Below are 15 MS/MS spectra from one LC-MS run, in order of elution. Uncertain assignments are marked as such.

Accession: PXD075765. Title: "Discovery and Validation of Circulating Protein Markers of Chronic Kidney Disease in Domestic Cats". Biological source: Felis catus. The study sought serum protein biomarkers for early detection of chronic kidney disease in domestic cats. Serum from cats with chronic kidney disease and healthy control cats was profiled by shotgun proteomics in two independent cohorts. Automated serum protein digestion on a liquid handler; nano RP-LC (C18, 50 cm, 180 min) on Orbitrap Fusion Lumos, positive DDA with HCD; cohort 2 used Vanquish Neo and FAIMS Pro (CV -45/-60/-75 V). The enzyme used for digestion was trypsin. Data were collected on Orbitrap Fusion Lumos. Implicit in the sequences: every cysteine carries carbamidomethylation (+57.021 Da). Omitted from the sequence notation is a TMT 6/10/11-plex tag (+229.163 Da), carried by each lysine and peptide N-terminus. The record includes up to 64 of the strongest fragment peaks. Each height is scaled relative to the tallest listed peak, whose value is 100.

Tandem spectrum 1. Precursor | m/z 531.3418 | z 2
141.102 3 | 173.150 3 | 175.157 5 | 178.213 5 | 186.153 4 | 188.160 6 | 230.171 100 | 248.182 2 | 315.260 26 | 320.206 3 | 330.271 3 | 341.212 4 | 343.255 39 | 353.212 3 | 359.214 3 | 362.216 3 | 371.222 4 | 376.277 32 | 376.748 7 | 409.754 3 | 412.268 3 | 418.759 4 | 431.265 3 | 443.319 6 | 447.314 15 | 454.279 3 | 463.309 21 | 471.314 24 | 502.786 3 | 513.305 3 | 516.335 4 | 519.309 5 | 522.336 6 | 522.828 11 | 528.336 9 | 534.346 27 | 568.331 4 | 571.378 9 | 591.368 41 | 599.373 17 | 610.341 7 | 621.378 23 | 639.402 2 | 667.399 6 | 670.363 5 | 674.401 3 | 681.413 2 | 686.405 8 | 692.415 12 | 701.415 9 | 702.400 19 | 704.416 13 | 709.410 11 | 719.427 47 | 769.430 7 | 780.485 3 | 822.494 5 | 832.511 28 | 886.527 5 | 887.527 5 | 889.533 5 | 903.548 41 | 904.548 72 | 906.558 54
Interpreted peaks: tag ion (230.171); y6+ (719.427); y4+ (591.368); b1+ (343.255); y1+ (376.277); y3+ (534.346); a1+ (315.260); b3+ (471.314); y2+ (463.309); y6-NH3+ (702.400); b5+ (599.373); parent-NH3++ (522.828); b4+ (528.336); y6-H2O+ (701.415); a5+ (571.378); b6+ (686.405); parent-H2O++ (522.336); a3+ (443.319); y3-H2O+ (516.335)
Candidates:
* IGAGASK | 0.75
Observed mass: 1060.669 Da

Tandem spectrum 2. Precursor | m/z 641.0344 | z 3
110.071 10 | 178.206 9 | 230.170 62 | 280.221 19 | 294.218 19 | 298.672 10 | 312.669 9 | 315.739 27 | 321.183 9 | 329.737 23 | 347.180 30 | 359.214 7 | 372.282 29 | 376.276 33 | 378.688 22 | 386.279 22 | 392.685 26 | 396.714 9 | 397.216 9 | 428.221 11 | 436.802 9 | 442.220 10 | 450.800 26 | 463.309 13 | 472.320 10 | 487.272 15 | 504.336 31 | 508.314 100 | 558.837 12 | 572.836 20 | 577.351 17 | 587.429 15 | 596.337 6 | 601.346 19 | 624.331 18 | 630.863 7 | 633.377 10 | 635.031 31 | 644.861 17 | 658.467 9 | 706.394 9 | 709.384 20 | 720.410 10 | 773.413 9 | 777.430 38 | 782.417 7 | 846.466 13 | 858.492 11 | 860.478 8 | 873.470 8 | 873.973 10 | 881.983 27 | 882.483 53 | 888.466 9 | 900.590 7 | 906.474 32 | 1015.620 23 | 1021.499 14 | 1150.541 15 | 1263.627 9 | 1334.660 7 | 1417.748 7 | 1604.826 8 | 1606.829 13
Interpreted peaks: b5++ (508.314); tag ion (230.170); y5+ (777.430); y1+ (376.276); y6+ (906.474); y2+ (504.336); parent-H2O+++ (635.031); b4++ (450.800); b5+ (1015.620); b2++ (329.737); b3++ (386.279); b6++ (572.836); b9++ (709.384); b7++ (601.346); b1++ (294.218); b8++ (644.861); b1+ (587.429); y8+ (1150.541); y7+ (1021.499); y4+ (720.410); y3+ (633.377); b2+ (658.467); b10++ (773.413); y6-H2O+ (888.466); y9+ (1263.627); y10+ (1334.660); b9+ (1417.748); b4+ (900.590)
Candidates:
* KAIEDEGSEQK | 0.99
Calculated mass: 1920.0773 Da; Observed mass: 1920.081 Da

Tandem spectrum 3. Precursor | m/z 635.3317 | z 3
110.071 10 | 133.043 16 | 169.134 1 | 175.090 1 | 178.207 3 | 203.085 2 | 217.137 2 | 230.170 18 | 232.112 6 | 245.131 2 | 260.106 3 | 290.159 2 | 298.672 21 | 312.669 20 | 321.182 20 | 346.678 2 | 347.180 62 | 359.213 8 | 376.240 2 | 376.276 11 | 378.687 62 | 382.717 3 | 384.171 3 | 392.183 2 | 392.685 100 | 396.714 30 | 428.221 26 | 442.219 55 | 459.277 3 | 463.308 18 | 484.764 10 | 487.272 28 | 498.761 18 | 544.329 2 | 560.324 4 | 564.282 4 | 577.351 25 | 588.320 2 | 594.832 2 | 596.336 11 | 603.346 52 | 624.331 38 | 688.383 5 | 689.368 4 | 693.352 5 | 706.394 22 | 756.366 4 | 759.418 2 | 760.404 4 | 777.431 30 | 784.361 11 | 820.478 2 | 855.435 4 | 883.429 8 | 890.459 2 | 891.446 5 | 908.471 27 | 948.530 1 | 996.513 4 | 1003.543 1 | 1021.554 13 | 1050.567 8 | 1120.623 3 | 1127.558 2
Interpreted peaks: b4++ (392.685); b5++ (442.219); b3+ (624.331); y5+ (777.431); b2+ (487.272); y6+ (908.471); y3+ (577.351); y4+ (706.394); b3++ (312.669); tag ion (230.170); b6++ (498.761); y2+ (463.308); imm. C(cam) (133.043); y7+ (1021.554); y1+ (376.276); a3+ (596.336); b4+ (784.361); imm. H (110.071); b5+ (883.429); b1+ (359.213); CV-CO internal (232.112); y4-H2O+ (688.383); y6-NH3+ (891.446); b6+ (996.513); y3-NH3+ (560.324); y4-NH3+ (689.368); y5-NH3+ (760.404); b7++ (564.282); a4+ (756.366); a5+ (855.435); b4-NH3++ (384.171); CV internal (260.106); a2+ (459.277); y8+ (1120.623); IM-CO internal (217.137); y6-H2O+ (890.459); y5-H2O+ (759.418); IM internal (245.131); MA internal (203.085); b7+ (1127.558); MA-CO internal (175.090); y7-H2O+ (1003.543)
Candidates:
* EQHCVIMAENSK | 0.99
Calculated mass: 1902.9697 Da; Observed mass: 1902.973 Da

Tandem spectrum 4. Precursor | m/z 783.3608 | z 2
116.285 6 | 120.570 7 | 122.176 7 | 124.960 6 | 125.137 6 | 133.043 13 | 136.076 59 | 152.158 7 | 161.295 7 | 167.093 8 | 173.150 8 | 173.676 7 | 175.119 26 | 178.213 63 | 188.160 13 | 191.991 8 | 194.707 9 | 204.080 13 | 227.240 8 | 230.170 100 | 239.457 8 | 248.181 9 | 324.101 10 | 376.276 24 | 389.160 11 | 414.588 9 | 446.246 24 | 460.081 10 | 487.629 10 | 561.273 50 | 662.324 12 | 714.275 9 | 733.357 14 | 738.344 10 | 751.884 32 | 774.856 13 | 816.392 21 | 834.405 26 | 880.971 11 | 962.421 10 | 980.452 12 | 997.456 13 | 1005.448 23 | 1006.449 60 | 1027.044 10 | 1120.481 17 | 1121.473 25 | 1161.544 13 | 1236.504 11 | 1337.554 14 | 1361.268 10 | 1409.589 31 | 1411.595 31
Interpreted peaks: tag ion (230.170); imm. Y (136.076); b3+ (561.273); y1+ (175.119); b6+ (834.405); b2+ (446.246); y8+ (1005.448); b6-H2O+ (816.392); y9+ (1120.481); b5+ (733.357); imm. C(cam) (133.043); b4+ (662.324); y3-NH3+ (389.160)
Candidates:
* TDDTATYYCAR | 0.95
Calculated mass: 1564.7031 Da; Observed mass: 1564.707 Da

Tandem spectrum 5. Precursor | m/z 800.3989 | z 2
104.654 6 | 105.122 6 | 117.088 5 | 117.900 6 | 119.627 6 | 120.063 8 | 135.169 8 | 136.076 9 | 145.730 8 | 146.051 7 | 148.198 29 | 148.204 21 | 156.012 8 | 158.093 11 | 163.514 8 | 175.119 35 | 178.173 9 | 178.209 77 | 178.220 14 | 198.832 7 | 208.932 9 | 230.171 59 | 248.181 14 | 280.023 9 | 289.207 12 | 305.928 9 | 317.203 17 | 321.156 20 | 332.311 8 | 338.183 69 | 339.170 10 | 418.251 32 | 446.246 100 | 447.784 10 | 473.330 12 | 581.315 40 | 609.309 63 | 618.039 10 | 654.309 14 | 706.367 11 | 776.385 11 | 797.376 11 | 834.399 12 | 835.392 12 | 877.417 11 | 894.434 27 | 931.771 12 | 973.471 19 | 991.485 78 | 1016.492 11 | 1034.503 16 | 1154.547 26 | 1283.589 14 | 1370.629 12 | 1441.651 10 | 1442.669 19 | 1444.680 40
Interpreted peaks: b2+ (446.246); y9+ (991.485); y2+ (338.183); b3+ (609.309); tag ion (230.171); a3+ (581.315); y1+ (175.119); a2+ (418.251); y8+ (894.434); y10+ (1154.547); y2-NH3+ (321.156); y9-H2O+ (973.471); b1+ (317.203); b8+ (1034.503); y11+ (1283.589); a1+ (289.207); y1-NH3+ (158.093); b4+ (706.367); b8-H2O+ (1016.492); y7+ (797.376); PPGS internal (339.170); imm. Y (136.076)
Candidates:
* SEYPPGSSVEYR | 0.99
Calculated mass: 1598.7779 Da; Observed mass: 1598.783 Da

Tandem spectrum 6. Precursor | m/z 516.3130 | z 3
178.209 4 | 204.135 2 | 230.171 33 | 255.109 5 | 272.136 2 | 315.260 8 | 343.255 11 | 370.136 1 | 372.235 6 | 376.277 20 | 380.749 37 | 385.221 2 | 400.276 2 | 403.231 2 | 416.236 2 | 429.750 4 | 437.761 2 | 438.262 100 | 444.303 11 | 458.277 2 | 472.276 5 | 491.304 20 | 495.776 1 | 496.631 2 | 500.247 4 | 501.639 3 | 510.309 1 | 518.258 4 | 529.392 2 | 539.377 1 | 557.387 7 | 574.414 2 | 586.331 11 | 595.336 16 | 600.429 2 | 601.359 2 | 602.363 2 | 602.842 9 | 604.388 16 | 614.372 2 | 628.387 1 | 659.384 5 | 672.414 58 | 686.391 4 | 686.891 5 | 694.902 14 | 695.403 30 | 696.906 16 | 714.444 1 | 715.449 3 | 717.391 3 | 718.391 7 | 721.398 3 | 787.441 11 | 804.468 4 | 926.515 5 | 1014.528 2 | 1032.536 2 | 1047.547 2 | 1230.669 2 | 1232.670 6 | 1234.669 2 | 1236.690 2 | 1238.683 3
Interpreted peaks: y5++ (438.262); b4+ (672.414); y4++ (380.749); tag ion (230.171); y2+ (491.304); y1+ (376.277); y3+ (604.388); b8++ (586.331); b1+ (343.255); b5+ (787.441); b2+ (444.303); y8++ (602.842); a1+ (315.260); b3+ (557.387); y4-NH3++ (372.235); b6++ (472.276); b6-NH3+ (926.515); LDDR internal (500.247); y5-NH3++ (429.750); DR internal (272.136); a3+ (529.392); DRL internal (385.221); parent-H2O+++ (510.309); y6++ (495.776); b3-H2O+ (539.377)
Candidates:
* ITLDDRLDK | 0.99
Calculated mass: 1545.9132 Da; Observed mass: 1545.917 Da

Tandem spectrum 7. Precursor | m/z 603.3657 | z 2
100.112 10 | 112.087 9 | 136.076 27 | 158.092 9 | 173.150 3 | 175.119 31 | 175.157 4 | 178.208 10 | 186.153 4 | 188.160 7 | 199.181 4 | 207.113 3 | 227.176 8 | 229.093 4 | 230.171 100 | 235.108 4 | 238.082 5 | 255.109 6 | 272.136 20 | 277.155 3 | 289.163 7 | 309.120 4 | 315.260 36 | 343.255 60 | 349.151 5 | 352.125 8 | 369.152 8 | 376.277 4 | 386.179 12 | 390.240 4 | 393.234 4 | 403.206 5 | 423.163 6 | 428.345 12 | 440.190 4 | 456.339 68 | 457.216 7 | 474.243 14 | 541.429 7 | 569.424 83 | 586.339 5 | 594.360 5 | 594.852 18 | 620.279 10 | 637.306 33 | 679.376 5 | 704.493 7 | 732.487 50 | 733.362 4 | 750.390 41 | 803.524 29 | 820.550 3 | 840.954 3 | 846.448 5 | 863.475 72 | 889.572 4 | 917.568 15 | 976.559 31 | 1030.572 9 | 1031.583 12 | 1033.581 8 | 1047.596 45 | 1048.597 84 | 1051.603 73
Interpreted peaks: tag ion (230.171); b3+ (569.424); y7+ (863.475); b2+ (456.339); b1+ (343.255); b4+ (732.487); y6+ (750.390); a1+ (315.260); y5+ (637.306); y1+ (175.119); b5+ (803.524); imm. Y (136.076); y2-NH3+ (272.136); parent-NH3++ (594.852); b6+ (917.568); y4+ (474.243); a2+ (428.345); y3-NH3+ (386.179); y5-NH3+ (620.279); imm. R-NH3 (112.087); y1-NH3+ (158.092); LI internal (227.176); y4-NH3+ (457.216); a3+ (541.429); a4+ (704.493); y2+ (289.163); y3+ (403.206); y7-NH3+ (846.448); parent-H2O++ (594.360); YAN internal (349.151); YA internal (235.108); LIY internal (390.240); a6+ (889.572); LI-CO internal (199.181); NN internal (229.093); y6-NH3+ (733.362); IY internal (277.155); YA-CO internal (207.113)
Candidates:
* LLIYANNR | 0.99
Calculated mass: 1204.7131 Da; Observed mass: 1204.717 Da

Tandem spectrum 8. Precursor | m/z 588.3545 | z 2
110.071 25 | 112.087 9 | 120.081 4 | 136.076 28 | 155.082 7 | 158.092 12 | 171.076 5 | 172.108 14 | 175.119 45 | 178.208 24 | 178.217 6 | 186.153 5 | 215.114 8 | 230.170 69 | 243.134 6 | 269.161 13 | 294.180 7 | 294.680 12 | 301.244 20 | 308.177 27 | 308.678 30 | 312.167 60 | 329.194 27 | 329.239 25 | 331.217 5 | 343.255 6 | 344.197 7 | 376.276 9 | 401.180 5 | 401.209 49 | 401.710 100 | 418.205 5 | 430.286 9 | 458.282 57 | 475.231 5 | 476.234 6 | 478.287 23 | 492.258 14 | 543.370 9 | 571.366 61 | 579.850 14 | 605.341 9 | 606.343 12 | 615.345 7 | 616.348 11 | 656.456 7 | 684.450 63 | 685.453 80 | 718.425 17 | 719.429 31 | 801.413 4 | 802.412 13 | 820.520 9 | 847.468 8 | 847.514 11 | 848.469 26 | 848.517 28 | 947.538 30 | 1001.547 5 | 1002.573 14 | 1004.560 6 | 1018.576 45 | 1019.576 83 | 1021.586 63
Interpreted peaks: tag ion (230.170); b4+ (684.450); b3+ (571.366); y3-NH3+ (312.167); b2+ (458.282); y1+ (175.119); imm. Y (136.076); y3+ (329.194); b1+ (329.239); a1+ (301.244); y6+ (718.425); y4+ (492.258); y1-NH3+ (158.092); b5+ (847.514); a2+ (430.286); y5+ (605.341); a3+ (543.370); imm. R-NH3 (112.087); y7+ (847.468); y2-NH3+ (215.114); a4+ (656.456); y4-NH3+ (475.231)
Candidates:
* VEILYPGR | 0.99
Calculated mass: 1174.6913 Da; Observed mass: 1174.694 Da

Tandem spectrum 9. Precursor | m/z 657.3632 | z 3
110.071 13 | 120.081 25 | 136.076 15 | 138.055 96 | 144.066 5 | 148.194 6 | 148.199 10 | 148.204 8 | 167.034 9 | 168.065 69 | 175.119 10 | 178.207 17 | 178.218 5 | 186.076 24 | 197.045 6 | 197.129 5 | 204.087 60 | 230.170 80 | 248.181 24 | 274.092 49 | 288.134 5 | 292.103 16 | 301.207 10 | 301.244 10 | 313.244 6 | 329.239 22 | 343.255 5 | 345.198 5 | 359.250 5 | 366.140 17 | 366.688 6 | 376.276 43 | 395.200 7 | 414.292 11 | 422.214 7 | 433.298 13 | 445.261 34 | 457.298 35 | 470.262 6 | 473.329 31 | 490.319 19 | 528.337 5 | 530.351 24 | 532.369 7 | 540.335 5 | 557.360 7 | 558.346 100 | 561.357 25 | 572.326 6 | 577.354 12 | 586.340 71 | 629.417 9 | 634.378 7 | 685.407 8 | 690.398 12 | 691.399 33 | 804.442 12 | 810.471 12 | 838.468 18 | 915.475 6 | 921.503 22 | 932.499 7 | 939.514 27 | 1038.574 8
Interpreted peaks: tag ion (230.170); y1+ (376.276); b5+ (691.399); b7+ (939.514); imm. F (120.081); y3+ (561.357); b7-H2O+ (921.503); y2+ (490.319); b6+ (838.468); imm. Y (136.076); b3+ (577.354); a6+ (810.471); y5+ (804.442); y4+ (690.398); b2+ (414.292); b1+ (301.207); b8+ (1038.574); b4+ (634.378); y6+ (932.499); y6-NH3+ (915.475); y1-NH3+ (359.250)
Candidates:
* ALYGGFTVQNEANK | 0.99
Calculated mass: 1969.0675 Da; Observed mass: 1969.068 Da

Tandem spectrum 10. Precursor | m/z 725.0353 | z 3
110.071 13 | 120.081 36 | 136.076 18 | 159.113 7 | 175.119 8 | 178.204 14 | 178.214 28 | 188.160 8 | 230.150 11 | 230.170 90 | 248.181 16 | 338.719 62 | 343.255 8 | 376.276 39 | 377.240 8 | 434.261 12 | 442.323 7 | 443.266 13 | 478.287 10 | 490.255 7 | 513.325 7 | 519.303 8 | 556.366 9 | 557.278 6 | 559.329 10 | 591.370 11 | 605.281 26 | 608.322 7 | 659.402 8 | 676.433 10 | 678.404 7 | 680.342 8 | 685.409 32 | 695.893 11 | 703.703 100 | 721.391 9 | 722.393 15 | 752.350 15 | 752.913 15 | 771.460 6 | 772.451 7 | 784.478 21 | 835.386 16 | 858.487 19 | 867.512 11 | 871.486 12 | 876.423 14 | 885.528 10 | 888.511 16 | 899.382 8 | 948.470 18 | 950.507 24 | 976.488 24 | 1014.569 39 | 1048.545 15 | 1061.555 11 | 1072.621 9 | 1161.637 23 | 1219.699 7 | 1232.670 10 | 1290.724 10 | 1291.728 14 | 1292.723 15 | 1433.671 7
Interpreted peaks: parent-CH4SO+++ (703.703); tag ion (230.170); y4++ (338.719); y1+ (376.276); imm. F (120.081); b3+ (605.281); y8+ (1161.637); b6-CH4SO+ (948.470); y6+ (888.511); b5-CH4SO+ (835.386); b4+ (752.350); y7+ (1048.545); y6-NH3+ (871.486); b7-CH4SO+ (1061.555); y4+ (676.433); b5+ (899.382); y4-NH3+ (659.402); b10-CH4SO+ (1433.671); b2+ (490.255)
Candidates:
* MEDFM(ox)LLCPDGSRK | 0.99
Calculated mass: 2172.0783 Da; Observed mass: 2172.084 Da

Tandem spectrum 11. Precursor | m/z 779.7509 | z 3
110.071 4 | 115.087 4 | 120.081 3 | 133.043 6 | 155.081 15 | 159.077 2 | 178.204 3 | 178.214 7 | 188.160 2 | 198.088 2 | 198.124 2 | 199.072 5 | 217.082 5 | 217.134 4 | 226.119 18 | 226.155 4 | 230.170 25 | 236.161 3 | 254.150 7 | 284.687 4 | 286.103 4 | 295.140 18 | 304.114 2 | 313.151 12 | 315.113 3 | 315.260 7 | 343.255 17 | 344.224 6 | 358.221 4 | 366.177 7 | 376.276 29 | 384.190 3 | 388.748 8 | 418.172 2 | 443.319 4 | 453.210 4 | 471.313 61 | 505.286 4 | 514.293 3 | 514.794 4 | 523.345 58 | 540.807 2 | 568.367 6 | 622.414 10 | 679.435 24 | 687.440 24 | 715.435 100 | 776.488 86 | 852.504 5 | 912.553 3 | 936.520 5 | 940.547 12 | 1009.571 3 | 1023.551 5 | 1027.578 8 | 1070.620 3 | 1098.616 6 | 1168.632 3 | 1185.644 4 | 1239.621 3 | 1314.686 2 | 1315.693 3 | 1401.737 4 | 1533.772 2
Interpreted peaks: b4+ (715.435); y5+ (776.488); b2+ (471.313); y2+ (523.345); y1+ (376.276); tag ion (230.170); y4+ (679.435); a4+ (687.440); PQS-H2O internal (295.140); QP internal (226.119); b1+ (343.255); PG internal (155.081); PQS internal (313.151); b6+ (940.547); y3+ (622.414); y5++ (388.748); b7+ (1027.578); a1+ (315.260); PGV internal (254.150); b3+ (568.367); b8+ (1098.616); imm. C(cam) (133.043); SE internal (217.082); y6+ (936.520); y7+ (1023.551); SE-H2O internal (199.072); b9+ (1185.644); SES-H2O internal (286.103); a2+ (443.319); a6+ (912.553); CPG internal (315.113); y9+ (1239.621); imm. F (120.081); a8+ (1070.620); PQSA internal (384.190); b7-H2O+ (1009.571); b10+ iso1 (1315.693); QP-CO internal (198.124); SA internal (159.077); SES internal (304.114); b10+ (1314.686)
Candidates:
* IQPFPQSASESCPGVFK | 0.99
Calculated mass: 2336.2240 Da; Observed mass: 2336.231 Da

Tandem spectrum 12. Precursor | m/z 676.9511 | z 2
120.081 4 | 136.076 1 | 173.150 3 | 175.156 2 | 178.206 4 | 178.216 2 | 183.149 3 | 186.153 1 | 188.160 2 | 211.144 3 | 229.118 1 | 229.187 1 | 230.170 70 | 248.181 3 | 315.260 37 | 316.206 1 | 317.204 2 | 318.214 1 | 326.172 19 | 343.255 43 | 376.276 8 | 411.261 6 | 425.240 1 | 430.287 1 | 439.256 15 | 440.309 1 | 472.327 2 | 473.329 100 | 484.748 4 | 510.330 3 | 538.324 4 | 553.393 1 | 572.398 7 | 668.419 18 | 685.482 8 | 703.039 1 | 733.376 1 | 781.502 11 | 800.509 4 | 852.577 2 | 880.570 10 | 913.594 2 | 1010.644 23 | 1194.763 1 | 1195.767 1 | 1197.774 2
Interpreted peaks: y2+ (473.329); tag ion (230.170); b1+ (343.255); a1+ (315.260); y7+ (1010.644); PLD internal (326.172); b4+ (668.419); PLDL internal (439.256); b5+ (781.502); b6+ (880.570); y1+ (376.276); y4+ (685.482); y3+ (572.398); y5+ (800.509); PLDLV internal (538.324); PL-CO internal (183.149); PL internal (211.144); a6+ (852.577); y6+ (913.594); b3+ (553.393); DLVP internal (425.240); b2+ (440.309); LD internal (229.118)
Candidates:
* IPLDLVPK | 0.99
Calculated mass: 1351.8845 Da; Observed mass: 1351.888 Da

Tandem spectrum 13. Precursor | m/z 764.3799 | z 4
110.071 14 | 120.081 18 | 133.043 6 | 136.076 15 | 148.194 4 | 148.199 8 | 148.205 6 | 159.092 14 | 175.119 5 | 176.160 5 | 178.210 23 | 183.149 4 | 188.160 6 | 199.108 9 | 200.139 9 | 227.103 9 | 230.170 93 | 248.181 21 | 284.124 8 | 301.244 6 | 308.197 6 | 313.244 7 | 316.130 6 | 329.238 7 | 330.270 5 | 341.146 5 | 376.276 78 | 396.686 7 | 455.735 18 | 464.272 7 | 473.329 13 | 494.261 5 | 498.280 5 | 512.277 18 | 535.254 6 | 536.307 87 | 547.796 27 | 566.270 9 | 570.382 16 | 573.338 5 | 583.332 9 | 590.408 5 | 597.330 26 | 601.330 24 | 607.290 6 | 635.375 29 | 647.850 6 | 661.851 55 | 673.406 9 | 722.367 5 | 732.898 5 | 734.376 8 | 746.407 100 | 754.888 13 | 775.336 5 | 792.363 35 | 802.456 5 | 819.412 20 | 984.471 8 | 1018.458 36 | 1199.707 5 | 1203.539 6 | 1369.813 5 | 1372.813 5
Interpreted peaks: tag ion (230.170); b10++ (661.851); y8+ (1018.458); y6+ (792.363); b8++ (547.796); b9++ (597.330); b3+ (601.330); b12++ (819.412); imm. F (120.081); b7++ (512.277); b6++ (455.735); imm. Y (136.076); imm. W (159.092); imm. H (110.071); b11++ (754.888); y4+ (566.270); b2+ (464.272); y6++ (396.686); y10+ (1203.539); y6-NH3+ (775.336); PEN internal (341.146); PPDIA internal (494.261); a3+ (573.338); y1+ (175.119)
Candidates:
* SFHPPDIAVEWEITGQPEPENNYR | 0.99
Calculated mass: 3053.4722 Da; Observed mass: 3053.490 Da

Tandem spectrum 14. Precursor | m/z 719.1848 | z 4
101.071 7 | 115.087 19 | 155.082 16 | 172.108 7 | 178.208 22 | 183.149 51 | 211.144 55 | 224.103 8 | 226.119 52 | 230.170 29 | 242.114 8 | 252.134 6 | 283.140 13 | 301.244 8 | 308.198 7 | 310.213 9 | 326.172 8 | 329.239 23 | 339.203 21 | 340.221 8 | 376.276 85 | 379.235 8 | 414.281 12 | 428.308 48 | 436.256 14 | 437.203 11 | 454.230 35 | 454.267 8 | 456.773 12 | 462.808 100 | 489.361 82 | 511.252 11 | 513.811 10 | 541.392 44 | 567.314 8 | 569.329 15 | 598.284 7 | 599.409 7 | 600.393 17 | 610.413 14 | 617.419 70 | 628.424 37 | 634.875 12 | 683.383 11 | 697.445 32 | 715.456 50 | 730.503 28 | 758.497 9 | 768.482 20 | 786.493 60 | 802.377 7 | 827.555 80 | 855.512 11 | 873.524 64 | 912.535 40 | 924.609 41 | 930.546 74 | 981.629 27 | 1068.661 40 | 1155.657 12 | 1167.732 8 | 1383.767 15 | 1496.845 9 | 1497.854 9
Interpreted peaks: y6++ (462.808); y1+ (376.276); y2+ (489.361); y5+ (827.555); b8+ (930.546); y3+ (617.419); b7+ (873.524); b6+ (786.493); LP internal (211.144); PQ internal (226.119); LP-CO internal (183.149); b5+ (715.456); b2+ (428.308); b3+ (541.392); y6+ (924.609); y8+ (1068.661); b8-H2O+ (912.535); b4+ (628.424); PQLD internal (454.230); b5-H2O+ (697.445); tag ion (230.170); y4+ (730.503); y7+ (981.629); b1+ (329.239); PQL internal (339.203); b6-H2O+ (768.482); y3-NH3+ (600.393); GP internal (155.082); b12+ (1383.767); b4-H2O+ (610.413); PPLQ internal (436.256); GPQ internal (283.140); y5++ (414.281); b10+ (1155.657); b7-H2O+ (855.512); b13+ iso1 (1497.854); PLV internal (310.213); a6+ (758.497); b13+ (1496.845); SGP internal (242.114); y9+ (1167.732); SGP-H2O internal (224.103); PQLDL internal (567.314); PLVSG internal (454.267); DLP internal (326.172); a1+ (301.244); imm. Q (101.071); PPL internal (308.198); y3-H2O+ (599.409); GPP internal (252.134)
Candidates:
* VVLSSASGPQLDLPLVSGPPLQLK | 0.99
Calculated mass: 2872.7043 Da; Observed mass: 2872.710 Da

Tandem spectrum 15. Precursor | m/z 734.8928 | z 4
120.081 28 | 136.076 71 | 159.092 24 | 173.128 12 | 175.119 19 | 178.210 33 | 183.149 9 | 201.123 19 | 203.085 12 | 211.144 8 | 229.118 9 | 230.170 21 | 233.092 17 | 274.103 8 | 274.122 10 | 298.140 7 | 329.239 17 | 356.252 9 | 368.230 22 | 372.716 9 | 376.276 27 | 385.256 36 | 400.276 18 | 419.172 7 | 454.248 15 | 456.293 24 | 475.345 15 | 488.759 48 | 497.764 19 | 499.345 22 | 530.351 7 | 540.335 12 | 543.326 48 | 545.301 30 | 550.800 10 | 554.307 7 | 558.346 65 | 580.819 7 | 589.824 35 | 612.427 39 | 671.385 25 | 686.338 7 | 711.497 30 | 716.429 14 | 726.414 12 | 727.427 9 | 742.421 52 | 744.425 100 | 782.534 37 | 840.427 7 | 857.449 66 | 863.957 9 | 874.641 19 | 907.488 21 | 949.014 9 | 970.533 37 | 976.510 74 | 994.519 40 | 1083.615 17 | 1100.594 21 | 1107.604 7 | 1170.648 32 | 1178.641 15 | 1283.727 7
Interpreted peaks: b5+ (744.425); b7-H2O+ (976.510); imm. Y (136.076); y8+ (857.449); b4+ (558.346); y7+ (742.421); y5+ (543.326); b7+ (994.519); y9+ (970.533); y3+ (385.256); y11+ (1170.648); y6+ (671.385); y4+ (456.293); imm. W (159.092); y3-NH3+ (368.230); b6+ (907.488); tag ion (230.170); y1+ (175.119); SL internal (201.123); b2+ (400.276); y10+ (1083.615); b1+ (329.239); b9+ (1178.641); a5+ (716.429); b5-H2O+ (726.414); b4-H2O+ (540.335); SL-CO internal (173.128); AM internal (203.085); AMA internal (274.122); PL-CO internal (183.149); DI internal (229.118); PL internal (211.144); ASD internal (274.103); b8+ (1107.604); y12+ (1283.727); y8-NH3+ (840.427); a4+ (530.351)
Candidates:
* VAGTWYSLAMAASDISLLDAQSAPLR | 0.99
Calculated mass: 2935.5316 Da; Observed mass: 2935.542 Da